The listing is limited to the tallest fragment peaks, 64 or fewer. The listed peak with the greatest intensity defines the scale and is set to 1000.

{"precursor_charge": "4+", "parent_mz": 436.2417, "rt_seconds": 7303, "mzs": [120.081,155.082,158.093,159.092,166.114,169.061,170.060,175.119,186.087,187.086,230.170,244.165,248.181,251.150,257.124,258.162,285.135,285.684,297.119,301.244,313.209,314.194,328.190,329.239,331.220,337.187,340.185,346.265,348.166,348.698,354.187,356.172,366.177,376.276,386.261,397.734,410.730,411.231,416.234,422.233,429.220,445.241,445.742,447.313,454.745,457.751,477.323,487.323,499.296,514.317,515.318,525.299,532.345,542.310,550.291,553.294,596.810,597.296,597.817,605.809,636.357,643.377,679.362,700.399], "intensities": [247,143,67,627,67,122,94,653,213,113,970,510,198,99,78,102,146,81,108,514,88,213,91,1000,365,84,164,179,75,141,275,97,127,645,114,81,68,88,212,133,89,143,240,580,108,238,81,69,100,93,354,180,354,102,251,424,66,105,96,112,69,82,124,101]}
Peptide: (tmt)-VWQGQAFHLDRR
Probability: 0.99
Runners-up: none found
PTMs: a TMT 6/10/11-plex tag on the N-terminus | Chemical formula: C76[13C]4H121N24[15N]O19 | Precursor error: +0.1 ppm | Matched intensity: 56% | Order not fixed by the main ion series: H8-D10
Peak labels:
Imm-F	120.081
y1-NH3	158.093
Imm-W	159.092
y2++	166.114
y1	175.119
internal QG	186.087
whole tag	230.170
internal HL	251.150
internal GQA	257.124
internal FH	285.135
a1	301.244
y2-H2O	313.209
y2-NH3	314.194
b1	329.239
y2	331.220
y5-NH3++	340.185
y5++	348.698
internal AFH	356.172
internal HLD	366.177
y6++	422.233
y3-NH3	429.220
y7++	457.751
a2	487.323
b2	515.318
y4-NH3	542.310
y9++	550.291
y10-NH3++	605.809
b3	643.377
y5-NH3	679.362
b4	700.399

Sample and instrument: The sample originates from Homo sapiens. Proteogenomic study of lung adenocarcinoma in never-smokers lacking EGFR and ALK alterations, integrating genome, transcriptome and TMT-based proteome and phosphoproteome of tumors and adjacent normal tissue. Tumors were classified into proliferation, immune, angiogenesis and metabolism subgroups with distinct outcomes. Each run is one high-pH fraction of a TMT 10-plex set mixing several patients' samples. Conditions of this sample: material: lung tissue; clinical group: never-smoker lung adenocarcinoma without EGFR or ALK alteration; extract: tryptic peptides, high-pH reversed-phase fraction, global proteome; fraction: 12. The peptides come from proteins digested with trypsin. Note that the data were acquired on Q Exactive with HCD fragmentation.